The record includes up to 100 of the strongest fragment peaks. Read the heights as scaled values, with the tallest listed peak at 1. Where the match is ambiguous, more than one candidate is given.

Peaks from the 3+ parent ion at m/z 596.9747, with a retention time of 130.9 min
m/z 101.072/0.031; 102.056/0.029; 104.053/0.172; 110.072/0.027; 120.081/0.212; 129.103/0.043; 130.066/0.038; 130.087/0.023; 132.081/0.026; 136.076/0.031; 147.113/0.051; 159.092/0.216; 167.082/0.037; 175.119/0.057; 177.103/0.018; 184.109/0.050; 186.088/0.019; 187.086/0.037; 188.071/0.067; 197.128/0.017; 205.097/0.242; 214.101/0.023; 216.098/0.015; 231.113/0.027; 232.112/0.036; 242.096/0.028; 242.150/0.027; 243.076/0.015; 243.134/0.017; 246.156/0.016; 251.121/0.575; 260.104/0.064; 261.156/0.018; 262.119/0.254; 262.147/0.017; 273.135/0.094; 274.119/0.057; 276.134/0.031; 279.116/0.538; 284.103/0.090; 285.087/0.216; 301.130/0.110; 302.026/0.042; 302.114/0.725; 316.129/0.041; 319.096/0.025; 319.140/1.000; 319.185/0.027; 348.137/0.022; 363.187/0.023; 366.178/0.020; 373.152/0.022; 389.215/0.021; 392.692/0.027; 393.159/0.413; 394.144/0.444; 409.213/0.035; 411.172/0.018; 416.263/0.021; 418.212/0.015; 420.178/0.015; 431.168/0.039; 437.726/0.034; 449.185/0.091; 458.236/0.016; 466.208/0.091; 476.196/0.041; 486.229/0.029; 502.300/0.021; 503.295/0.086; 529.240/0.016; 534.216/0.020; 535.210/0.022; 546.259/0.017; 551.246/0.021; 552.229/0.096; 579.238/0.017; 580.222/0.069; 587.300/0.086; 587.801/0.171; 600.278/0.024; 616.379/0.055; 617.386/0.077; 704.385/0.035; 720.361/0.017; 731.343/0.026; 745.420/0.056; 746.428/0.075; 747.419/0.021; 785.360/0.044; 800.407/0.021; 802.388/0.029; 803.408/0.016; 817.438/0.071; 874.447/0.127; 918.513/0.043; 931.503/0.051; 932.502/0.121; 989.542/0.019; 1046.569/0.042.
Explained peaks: 147.113 -> y1+, 261.156 -> y2+, 389.215 -> y3+, 502.300 -> y4+, 720.361 -> y5+, 409.213 -> y6++, 874.447 -> y7+, 437.726 -> y7++, 276.134 -> b2+, 418.212 -> b4+, 546.259 -> b5+, 731.343 -> b7+, 802.388 -> b8+, 129.103 -> y1-H2O+, 130.087 -> y1-NH3+, 800.407 -> y6-NH3+, 529.240 -> b5-NH3+, 600.278 -> b6-NH3+, 785.360 -> b8-NH3+, 101.072 -> a1+, 120.081 -> imm. F, 159.092 -> imm. W
Sequence: QFAAQANAIGPW[Dioxidation]IQNK (prob. 40%); else another sequence or form (prob. 60%)
Measured neutral mass: 1787.902 Da

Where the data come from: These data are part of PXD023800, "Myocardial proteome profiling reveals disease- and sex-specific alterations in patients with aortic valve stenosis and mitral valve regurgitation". The sample was prepared from Homo sapiens. Sample conditions: run type: pooled QC; method: Q Exactive HF-X, label-free data-dependent acquisition, unfractionated. Protease for the digest: trypsin. Fragmentation technique: HCD.